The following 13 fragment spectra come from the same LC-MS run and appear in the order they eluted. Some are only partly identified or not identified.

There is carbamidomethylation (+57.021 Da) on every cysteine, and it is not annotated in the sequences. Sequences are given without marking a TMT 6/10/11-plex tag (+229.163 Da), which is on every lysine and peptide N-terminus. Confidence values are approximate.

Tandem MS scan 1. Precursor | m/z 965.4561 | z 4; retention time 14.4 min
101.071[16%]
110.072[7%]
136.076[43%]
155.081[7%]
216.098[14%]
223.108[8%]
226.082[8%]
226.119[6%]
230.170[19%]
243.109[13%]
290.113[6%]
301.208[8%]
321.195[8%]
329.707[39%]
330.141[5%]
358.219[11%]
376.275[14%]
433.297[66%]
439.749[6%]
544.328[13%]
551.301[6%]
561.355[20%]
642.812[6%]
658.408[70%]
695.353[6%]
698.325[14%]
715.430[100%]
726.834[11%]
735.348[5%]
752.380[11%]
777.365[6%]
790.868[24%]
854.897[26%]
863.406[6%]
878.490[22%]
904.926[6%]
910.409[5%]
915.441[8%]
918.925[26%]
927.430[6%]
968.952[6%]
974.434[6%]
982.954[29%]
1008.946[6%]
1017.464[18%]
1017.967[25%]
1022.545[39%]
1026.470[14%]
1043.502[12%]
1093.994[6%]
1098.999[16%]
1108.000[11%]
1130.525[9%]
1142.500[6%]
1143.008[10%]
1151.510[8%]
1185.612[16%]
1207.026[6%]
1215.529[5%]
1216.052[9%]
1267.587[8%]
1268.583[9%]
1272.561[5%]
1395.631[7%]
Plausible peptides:
* ASYGSGYQSHQGQQQQSYSQNQYGSYGPQGK isolated at M+2 [0.99]
Mods: only the fixed ones | Molecular formula: C160[13C]8H244N46[15N]2O57 | Monoisotopic mass: 3855.7879 Da | Backbone bonds with an ion: 26 of 30 | Measured neutral mass: 3857.795 Da (M+2 peak)
Annotation: 101.071 imm Q, 110.072 imm H, 136.076 imm Y, 155.081 GP internal, 216.098 QS internal, 226.119 PQ internal, 230.170 whole tag, 243.109 QN internal, 301.208 b1, 321.195 y4-NH3(2+), 329.707 y4(2+), 330.141 SQN internal, 358.219 y5(2+), 376.275 y1, 433.297 y2, 439.749 y6(2+), 544.328 y3-NH3, 551.301 b3, 561.355 y3, 658.408 y4, 695.353 b5, 698.325 b11(2+), 715.430 y5, 726.834 b12(2+), 752.380 b6, 790.868 b13(2+), 854.897 b14(2+), 878.490 y6, 910.409 b15-NH3(2+), 915.441 b7, 918.925 b15(2+), 974.434 b16-NH3(2+), 982.954 b16(2+), 1017.464 b17-H2O(2+), 1017.967 b17-NH3(2+), 1022.545 y8, 1026.470 b17(2+), 1043.502 b8, 1098.999 b18-H2O(2+), 1108.000 b18(2+), 1130.525 b9, 1142.500 b19-H2O(2+), 1143.008 b19-NH3(2+), 1151.510 b19(2+), 1185.612 y9, 1207.026 b20-NH3(2+), 1267.587 b10, 1268.583 b10 isotope, 1272.561 b21(2+), 1395.631 b11

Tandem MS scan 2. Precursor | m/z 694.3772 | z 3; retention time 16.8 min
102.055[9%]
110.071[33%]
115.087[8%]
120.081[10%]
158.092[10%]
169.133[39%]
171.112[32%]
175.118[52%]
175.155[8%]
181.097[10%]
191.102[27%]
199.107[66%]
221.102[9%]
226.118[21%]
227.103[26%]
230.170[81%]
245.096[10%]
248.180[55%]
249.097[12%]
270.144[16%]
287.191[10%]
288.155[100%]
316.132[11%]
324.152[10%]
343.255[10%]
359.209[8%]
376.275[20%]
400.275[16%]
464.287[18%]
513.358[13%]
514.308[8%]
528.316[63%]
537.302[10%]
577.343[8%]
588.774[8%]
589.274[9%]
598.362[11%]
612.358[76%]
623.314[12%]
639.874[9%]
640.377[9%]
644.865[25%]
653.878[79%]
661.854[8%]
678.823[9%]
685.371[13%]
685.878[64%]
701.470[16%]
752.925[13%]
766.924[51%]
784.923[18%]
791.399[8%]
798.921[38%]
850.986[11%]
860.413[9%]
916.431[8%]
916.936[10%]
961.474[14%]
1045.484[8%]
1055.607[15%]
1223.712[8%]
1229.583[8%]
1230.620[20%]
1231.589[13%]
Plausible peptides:
* GGKPEQPAM(+15.99)PQ(+0.98)PVPTA isolated at M+1 [0.90]
Mods: oxidation on M9 and deamidation on Q11 | Molecular formula: C86[13C]8H152N20[15N]2O28S | Monoisotopic mass: 2079.1076 Da | Backbone bonds with an ion: 9 of 15 | Measured neutral mass: 2080.110 Da (M+1 peak)
Annotation: 102.055 imm E, 191.102 y2, 230.170 whole tag, 270.144 y3-H2O, 287.191 b1, 288.155 y3, 316.132 PAM(+15.99) internal, 324.152 PQ(+0.98)P internal, 464.287 b5(2+), 528.316 b6(2+), 612.358 b8(2+), 685.878 b9(2+), 701.470 b3, 798.921 b11(2+), 1223.712 b8

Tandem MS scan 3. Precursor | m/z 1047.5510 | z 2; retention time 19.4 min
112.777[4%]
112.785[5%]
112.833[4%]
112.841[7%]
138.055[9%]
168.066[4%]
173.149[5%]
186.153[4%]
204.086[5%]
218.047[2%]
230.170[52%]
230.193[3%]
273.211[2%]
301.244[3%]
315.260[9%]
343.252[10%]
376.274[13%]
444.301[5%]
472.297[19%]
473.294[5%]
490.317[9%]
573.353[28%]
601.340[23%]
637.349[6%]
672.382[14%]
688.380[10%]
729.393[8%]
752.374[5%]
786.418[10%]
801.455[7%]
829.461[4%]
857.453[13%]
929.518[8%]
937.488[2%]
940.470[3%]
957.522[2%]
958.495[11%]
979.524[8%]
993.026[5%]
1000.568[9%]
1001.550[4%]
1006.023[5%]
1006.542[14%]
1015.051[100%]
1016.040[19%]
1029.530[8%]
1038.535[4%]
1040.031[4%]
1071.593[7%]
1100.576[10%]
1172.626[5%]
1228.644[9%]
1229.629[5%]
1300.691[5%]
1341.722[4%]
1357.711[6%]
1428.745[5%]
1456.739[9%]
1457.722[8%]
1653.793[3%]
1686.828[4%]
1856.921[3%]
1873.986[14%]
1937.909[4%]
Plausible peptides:
* LEEAGGATAAQIDM(+15.99)NK isolated at M+1 [0.99]
Mods: oxidation on M14 | Molecular formula: C82[13C]8H151N21[15N]2O31S | Monoisotopic mass: 2092.0876 Da | Backbone bonds with an ion: 15 of 15 | Measured neutral mass: 2093.087 Da (M+1 peak)
Annotation: 230.170 whole tag, 315.260 a1, 343.252 b1, 376.274 y1, 444.301 a2, 472.297 b2, 473.294 y2-NH3, 490.317 y2, 573.353 a3, 601.340 b3, 637.349 y3, 672.382 b4, 688.380 y4-CH4SO, 729.393 b5, 752.374 y4, 786.418 b6, 829.461 a7, 857.453 b7, 929.518 y6-CH4SO, 958.495 b8, 1015.051 precursor-CH4SO(2+), 1029.530 b9, 1038.535 precursor-NH3(2+), 1071.593 y8-CH4SO, 1100.576 b10, 1228.644 b11, 1341.722 b12, 1428.745 a13, 1456.739 b13

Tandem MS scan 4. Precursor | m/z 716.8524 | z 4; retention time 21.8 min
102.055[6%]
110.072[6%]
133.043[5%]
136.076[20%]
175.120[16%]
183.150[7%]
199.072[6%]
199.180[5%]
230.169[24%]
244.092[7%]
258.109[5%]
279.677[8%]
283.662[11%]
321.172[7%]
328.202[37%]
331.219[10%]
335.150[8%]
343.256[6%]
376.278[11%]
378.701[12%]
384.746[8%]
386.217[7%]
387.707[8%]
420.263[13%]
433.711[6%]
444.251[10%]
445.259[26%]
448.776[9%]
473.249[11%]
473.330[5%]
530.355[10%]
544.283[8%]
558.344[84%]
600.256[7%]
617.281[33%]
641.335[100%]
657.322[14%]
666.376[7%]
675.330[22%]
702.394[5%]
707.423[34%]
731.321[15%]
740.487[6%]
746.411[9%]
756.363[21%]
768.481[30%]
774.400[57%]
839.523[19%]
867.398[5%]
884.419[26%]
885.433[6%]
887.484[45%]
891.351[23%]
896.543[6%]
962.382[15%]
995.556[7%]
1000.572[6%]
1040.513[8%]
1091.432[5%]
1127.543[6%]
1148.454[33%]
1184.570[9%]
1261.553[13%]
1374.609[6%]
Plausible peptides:
* SQLPLAGSSEYDTTGSGVQDPASGGPR isolated at M+1 [0.99]
Mods: only the fixed ones | Molecular formula: C117[13C]4H192N33[15N]O46 | Monoisotopic mass: 2862.3834 Da | Backbone bonds with an ion: 15 of 26 | Measured neutral mass: 2863.380 Da (M+1 peak)
Annotation: 102.055 imm E, 136.076 imm Y, 175.120 y1, 230.169 whole tag, 244.092 QD internal, 321.172 y7(2+), 386.217 y4, 433.711 y9-H2O(2+), 445.259 b2, 473.249 y5, 530.355 a3, 544.283 y6, 558.344 b3, 641.335 y7, 740.487 a5, 756.363 y8, 768.481 b5, 839.523 b6, 867.398 y9-NH3, 884.419 y9, 896.543 b7, 1040.513 y11, 1127.543 y12, 1184.570 y13

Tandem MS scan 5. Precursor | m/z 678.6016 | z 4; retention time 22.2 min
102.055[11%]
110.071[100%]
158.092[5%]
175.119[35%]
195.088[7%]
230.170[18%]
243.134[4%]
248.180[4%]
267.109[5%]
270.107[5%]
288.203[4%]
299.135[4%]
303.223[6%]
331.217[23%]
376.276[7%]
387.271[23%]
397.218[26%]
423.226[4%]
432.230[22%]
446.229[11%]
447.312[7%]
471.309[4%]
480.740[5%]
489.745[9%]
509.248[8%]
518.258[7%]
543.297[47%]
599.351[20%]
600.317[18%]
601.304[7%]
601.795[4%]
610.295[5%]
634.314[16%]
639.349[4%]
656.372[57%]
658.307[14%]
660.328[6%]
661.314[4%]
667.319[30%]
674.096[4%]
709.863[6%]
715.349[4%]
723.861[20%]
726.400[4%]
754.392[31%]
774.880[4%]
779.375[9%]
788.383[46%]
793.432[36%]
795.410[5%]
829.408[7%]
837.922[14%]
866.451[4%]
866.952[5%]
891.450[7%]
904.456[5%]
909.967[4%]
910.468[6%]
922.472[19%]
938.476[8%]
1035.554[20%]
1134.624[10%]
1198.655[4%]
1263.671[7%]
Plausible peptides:
* TPDGPGHSGPSNLEVLEHGPDVLR isolated at M+2 [0.99]
Mods: only the fixed ones | Molecular formula: C114[13C]4H186N33[15N]O39 | Monoisotopic mass: 2708.3721 Da | Backbone bonds with an ion: 19 of 23 | Measured neutral mass: 2710.377 Da (M+2 peak)
Annotation: 102.055 imm E, 110.071 imm H, 158.092 y1-NH3, 175.119 y1, 195.088 GH internal, 230.170 whole tag, 243.134 LE internal, 267.109 EH internal, 270.107 PDG internal, 288.203 y2, 299.135 PSN internal, 303.223 a1, 331.217 b1, 387.271 y3, 397.218 y7(2+), 446.229 b7(2+), 480.740 b8-H2O(2+), 489.745 b8(2+), 509.248 b9-H2O(2+), 518.258 b9(2+), 543.297 b3, 599.351 y5, 600.317 b4, 610.295 b11(2+), 639.349 y6-NH3, 656.372 y6, 658.307 b12-H2O(2+), 667.319 b12(2+), 715.349 b13-NH3(2+), 723.861 b13(2+), 726.400 a6, 754.392 b6, 779.375 b14-H2O(2+), 788.383 b14(2+), 793.432 y7, 829.408 b15-NH3(2+), 837.922 b15(2+), 866.451 y16(2+), 866.952 y16(2+) isotope, 891.450 b7, 904.456 y8-H2O, 909.967 y17(2+), 910.468 y17(2+) isotope, 922.472 y8, 1035.554 y9, 1134.624 y10, 1263.671 y11

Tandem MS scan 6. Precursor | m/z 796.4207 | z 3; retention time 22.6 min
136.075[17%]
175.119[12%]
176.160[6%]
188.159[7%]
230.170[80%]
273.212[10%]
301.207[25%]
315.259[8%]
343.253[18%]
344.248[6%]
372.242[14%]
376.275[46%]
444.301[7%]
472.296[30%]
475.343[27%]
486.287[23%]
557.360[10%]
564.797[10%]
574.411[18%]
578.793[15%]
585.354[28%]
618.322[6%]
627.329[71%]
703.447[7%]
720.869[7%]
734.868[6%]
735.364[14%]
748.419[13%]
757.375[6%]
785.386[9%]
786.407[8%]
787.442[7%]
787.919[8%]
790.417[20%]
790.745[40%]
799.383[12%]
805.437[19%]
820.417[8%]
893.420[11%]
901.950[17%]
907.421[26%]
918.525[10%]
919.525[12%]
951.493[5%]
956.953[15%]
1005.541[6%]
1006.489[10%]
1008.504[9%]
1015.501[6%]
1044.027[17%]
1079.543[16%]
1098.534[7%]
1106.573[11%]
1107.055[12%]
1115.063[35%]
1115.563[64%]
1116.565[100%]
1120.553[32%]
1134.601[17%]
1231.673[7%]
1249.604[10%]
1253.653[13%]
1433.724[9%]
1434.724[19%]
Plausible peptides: unassigned
Measured neutral mass: 2386.240 Da

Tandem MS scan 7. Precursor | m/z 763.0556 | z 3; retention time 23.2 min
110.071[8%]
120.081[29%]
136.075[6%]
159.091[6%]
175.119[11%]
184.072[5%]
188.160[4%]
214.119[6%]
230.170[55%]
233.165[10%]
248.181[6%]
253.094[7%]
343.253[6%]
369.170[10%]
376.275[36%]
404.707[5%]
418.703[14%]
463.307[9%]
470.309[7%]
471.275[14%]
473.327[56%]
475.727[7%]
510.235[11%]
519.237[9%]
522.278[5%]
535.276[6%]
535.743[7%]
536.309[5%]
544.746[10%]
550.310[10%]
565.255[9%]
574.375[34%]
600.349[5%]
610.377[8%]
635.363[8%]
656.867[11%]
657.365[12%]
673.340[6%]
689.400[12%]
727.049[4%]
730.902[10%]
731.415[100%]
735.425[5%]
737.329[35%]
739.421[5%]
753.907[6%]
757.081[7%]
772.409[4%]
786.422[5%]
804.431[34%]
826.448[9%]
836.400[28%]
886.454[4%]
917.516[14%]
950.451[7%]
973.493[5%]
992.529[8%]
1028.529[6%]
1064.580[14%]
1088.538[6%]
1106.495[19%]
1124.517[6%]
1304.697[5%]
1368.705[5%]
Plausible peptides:
* M(+15.99)SASDVNSSVFLN(+0.98)DTPK [0.99]
Mods: oxidation on M1 and deamidation on N13 | Molecular formula: C92[13C]8H161N21[15N]2O35S | Monoisotopic mass: 2286.1455 Da | Error: -0.2 ppm | Backbone bonds with an ion: 12 of 16 | Measured neutral mass: 2286.145 Da
Annotation: 120.081 imm F, 230.170 whole tag, 376.275 y1, 471.275 b3-CH4SO, 473.327 y2, 535.276 b3, 574.375 y3, 689.400 y4, 737.329 b5, 786.422 y5-H2O, 804.431 y5, 836.400 b6, 917.516 y6, 950.451 b7, 1064.580 y7, 1106.495 b9-H2O, 1124.517 b9

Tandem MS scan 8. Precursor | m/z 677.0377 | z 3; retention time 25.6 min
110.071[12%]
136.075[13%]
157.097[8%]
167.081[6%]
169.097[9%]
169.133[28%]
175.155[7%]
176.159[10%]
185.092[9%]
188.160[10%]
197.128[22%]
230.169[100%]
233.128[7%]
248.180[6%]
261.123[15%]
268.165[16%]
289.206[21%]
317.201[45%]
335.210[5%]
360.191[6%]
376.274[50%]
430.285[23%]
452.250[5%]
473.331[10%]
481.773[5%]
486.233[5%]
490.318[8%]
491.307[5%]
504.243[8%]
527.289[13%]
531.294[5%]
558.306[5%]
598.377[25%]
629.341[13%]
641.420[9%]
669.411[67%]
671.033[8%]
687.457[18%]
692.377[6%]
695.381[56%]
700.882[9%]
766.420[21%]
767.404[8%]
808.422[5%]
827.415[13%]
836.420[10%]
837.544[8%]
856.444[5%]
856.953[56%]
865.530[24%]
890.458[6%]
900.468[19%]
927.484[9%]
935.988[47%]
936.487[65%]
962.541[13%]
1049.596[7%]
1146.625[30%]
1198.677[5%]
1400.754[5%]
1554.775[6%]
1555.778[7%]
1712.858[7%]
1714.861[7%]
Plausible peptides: no peptide assigned
Measured neutral mass: 2028.091 Da

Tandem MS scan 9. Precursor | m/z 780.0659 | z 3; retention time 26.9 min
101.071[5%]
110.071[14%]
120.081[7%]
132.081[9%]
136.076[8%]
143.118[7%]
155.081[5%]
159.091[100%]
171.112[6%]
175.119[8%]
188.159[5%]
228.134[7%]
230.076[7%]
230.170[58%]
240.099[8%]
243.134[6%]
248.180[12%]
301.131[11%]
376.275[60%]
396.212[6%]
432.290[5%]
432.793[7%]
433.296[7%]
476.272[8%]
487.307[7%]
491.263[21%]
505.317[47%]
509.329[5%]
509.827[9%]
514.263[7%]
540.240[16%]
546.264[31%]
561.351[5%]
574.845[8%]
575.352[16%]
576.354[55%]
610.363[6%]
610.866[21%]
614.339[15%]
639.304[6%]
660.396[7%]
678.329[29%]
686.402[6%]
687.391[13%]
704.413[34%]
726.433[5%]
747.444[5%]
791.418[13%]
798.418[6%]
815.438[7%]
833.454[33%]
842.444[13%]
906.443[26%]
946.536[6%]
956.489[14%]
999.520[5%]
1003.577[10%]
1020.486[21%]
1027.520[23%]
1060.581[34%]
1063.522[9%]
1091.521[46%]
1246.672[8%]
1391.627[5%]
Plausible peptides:
* M(+15.99)VSDIN(+0.98)NAWGGLEQAEK isolated at M+1 [0.90]
Mods: oxidation on M1 and deamidation on N6 | Molecular formula: C95[13C]8H163N23[15N]2O34S | Monoisotopic mass: 2336.1724 Da | Backbone bonds with an ion: 13 of 16 | Measured neutral mass: 2337.176 Da (M+1 peak)
Annotation: 101.071 imm Q, 143.118 GL-CO internal, 159.091 imm W, 171.112 GL internal, 228.134 GGL internal, 230.076 N(+0.98)N internal, 230.170 whole tag, 243.134 LE internal, 301.131 WGG internal, 376.275 y1, 476.272 b2, 487.307 y2-H2O, 505.317 y2, 576.354 y3, 678.329 b4, 686.402 y4-H2O, 687.391 y4-NH3, 704.413 y4, 791.418 b5, 815.438 y5-H2O, 833.454 y5, 842.444 b6-CH4SO, 906.443 b6, 946.536 y6, 956.489 b7-CH4SO, 1020.486 b7, 1027.520 b8-CH4SO, 1060.581 y8, 1063.522 a8, 1091.521 b8

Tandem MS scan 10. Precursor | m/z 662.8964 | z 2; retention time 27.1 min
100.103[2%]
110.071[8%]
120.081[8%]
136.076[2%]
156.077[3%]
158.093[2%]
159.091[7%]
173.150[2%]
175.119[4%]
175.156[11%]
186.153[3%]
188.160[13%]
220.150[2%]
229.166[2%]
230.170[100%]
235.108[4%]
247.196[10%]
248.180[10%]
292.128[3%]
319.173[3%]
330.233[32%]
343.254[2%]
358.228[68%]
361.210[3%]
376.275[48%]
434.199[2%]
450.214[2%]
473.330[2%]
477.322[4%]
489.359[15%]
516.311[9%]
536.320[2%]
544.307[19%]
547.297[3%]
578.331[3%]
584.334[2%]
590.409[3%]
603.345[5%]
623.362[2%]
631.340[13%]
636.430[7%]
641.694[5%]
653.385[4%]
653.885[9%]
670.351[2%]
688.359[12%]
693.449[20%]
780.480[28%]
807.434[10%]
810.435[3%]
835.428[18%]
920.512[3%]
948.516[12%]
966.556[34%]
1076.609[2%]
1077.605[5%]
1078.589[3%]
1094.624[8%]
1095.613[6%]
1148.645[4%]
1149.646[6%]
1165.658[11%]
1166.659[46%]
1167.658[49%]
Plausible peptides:
* QWSGFLK isolated at M+1 [0.99]
Mods: only the fixed ones | Molecular formula: C58[13C]8H100N12[15N]2O14 | Monoisotopic mass: 1322.7753 Da | Backbone bonds with an ion: 6 of 6 | Measured neutral mass: 1323.778 Da (M+1 peak)
Annotation: 120.081 imm F, 159.091 imm W, 230.170 whole tag, 292.128 SGF internal, 330.233 a1, 358.228 b1, 376.275 y1, 489.359 y2, 516.311 a2, 544.307 b2, 603.345 a3, 631.340 b3, 636.430 y3, 653.385 precursor-H2O(2+), 653.885 precursor-NH3(2+), 670.351 b4-H2O, 688.359 b4, 693.449 y4, 780.480 y5, 807.434 a5, 835.428 b5, 920.512 a6, 948.516 b6, 966.556 y6

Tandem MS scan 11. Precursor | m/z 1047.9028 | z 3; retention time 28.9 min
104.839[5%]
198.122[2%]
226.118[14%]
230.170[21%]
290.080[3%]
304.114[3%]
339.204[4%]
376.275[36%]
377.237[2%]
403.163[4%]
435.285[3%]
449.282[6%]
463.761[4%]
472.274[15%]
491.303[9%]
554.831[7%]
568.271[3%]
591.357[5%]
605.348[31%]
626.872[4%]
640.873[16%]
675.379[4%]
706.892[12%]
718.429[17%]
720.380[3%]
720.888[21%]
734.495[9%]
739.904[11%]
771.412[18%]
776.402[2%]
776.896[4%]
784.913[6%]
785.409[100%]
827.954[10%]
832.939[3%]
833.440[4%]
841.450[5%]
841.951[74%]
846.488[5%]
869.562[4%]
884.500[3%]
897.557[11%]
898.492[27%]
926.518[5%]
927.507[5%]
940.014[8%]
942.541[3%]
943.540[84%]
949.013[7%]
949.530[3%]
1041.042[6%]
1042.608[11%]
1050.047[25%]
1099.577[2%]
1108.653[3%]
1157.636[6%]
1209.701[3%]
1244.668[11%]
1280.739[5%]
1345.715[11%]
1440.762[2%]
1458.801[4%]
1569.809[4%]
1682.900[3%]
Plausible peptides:
* FKYPNTACELLTSDVPQINDK isolated at M+1 [0.99]
Mods: only the fixed ones | Molecular formula: C132[13C]12H229N30[15N]3O42S | Monoisotopic mass: 3139.6832 Da | Backbone bonds with an ion: 19 of 20 | Measured neutral mass: 3140.687 Da (M+1 peak)
Annotation: 198.122 PQ-CO internal, 226.118 PQ internal, 230.170 whole tag, 290.080 CE internal, 304.114 TSD internal, 339.204 PQI internal, 376.275 y1, 377.237 b1, 403.163 CEL internal, 449.282 b3(2+), 463.761 y6-NH3(2+), 472.274 y6(2+), 491.303 y2, 554.831 b5(2+), 568.271 PQIND internal, 605.348 y3, 640.873 b7(2+), 718.429 y4, 720.888 b8(2+), 734.495 b2, 776.402 b9-H2O(2+), 776.896 b9-NH3(2+), 785.409 b9(2+), 832.939 b10-H2O(2+), 833.440 b10-NH3(2+), 841.951 b10(2+), 846.488 y5, 869.562 a3, 897.557 b3, 898.492 b11(2+), 926.518 y6-NH3, 940.014 b12-H2O(2+), 943.540 y6, 949.013 b12(2+), 1041.042 b14-H2O(2+), 1042.608 y7, 1050.047 b14(2+), 1099.577 b15(2+), 1108.653 b5, 1157.636 y8, 1209.701 b6, 1244.668 y9, 1280.739 b7, 1345.715 y10, 1440.762 b8, 1458.801 y11, 1569.809 b9, 1682.900 b10

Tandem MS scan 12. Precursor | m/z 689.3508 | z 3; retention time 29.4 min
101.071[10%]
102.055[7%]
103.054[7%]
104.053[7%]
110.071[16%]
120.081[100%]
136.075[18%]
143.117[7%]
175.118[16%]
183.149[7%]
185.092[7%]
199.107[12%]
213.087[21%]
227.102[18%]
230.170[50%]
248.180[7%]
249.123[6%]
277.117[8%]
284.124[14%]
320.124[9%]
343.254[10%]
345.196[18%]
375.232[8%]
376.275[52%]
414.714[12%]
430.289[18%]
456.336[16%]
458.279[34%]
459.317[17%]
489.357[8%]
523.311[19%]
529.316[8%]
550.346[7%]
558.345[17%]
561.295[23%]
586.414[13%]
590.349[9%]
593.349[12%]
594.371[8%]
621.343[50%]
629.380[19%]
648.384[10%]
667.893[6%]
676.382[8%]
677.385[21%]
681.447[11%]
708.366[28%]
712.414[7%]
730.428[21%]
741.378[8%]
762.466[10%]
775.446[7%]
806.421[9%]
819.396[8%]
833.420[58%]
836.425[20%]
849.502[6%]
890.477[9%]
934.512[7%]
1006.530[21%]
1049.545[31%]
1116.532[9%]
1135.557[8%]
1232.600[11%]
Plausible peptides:
* DLYPDPEGLQFGESLR isolated at M+1 [0.99]
Mods: only the fixed ones | Molecular formula: C90[13C]4H142N21[15N]O30 | Monoisotopic mass: 2064.0367 Da | Backbone bonds with an ion: 12 of 15 | Measured neutral mass: 2065.031 Da (M+1 peak)
Annotation: 101.071 imm Q, 102.055 imm E, 120.081 imm F, 136.075 imm Y, 175.118 y1, 185.092 PD-CO internal, 199.107 PE-CO internal, 213.087 PD internal, 227.102 PE internal, 230.170 whole tag, 284.124 PEG internal, 345.196 b1, 375.232 y3, 430.289 a2, 458.279 b2, 561.295 y5, 593.349 a3, 621.343 b3, 708.366 y6, 819.396 y7-NH3, 833.420 b5, 836.425 y7, 1006.530 y9, 1116.532 b8, 1135.557 y10

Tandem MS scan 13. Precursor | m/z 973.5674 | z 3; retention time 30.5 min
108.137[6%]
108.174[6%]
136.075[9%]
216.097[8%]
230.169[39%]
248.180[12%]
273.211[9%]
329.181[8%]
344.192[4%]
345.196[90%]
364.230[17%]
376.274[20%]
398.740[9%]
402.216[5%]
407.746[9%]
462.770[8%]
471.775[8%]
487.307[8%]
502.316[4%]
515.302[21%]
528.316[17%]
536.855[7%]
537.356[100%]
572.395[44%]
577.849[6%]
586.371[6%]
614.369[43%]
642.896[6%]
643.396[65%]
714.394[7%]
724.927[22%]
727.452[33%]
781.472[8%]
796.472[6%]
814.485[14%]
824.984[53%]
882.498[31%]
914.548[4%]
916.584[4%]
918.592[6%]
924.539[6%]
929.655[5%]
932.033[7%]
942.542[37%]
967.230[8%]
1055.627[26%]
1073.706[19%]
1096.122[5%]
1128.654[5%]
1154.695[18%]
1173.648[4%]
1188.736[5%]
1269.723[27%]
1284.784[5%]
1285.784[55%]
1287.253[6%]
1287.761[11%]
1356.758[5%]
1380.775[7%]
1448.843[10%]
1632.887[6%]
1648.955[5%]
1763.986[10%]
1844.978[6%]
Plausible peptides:
* DGVILCELM(+15.99)NKLQPNSVRK isolated at M+1 [0.40]
* VDVAISTSSLARALQPSILMLM(+15.99)K [0.10]
Measured neutral mass: 2917.680 Da (M+1 peak)
Annotation, taking the likeliest candidate: 230.169 whole tag, 345.196 b1, 376.274 y1, 402.216 b2, 586.371 a4, 614.369 b4, 727.452 b5

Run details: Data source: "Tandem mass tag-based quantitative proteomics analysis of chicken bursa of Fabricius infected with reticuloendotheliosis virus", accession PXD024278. The sample was taken from Gallus gallus. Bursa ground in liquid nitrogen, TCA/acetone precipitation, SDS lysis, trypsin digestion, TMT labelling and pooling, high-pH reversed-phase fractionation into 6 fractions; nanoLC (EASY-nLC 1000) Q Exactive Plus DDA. Conditions of this sample: strain: specific-pathogen-free chicken; material: bursa of Fabricius; fraction: 5. Peptides were produced with trypsin as the protease. Instrument and fragmentation method: Q Exactive Plus, HCD.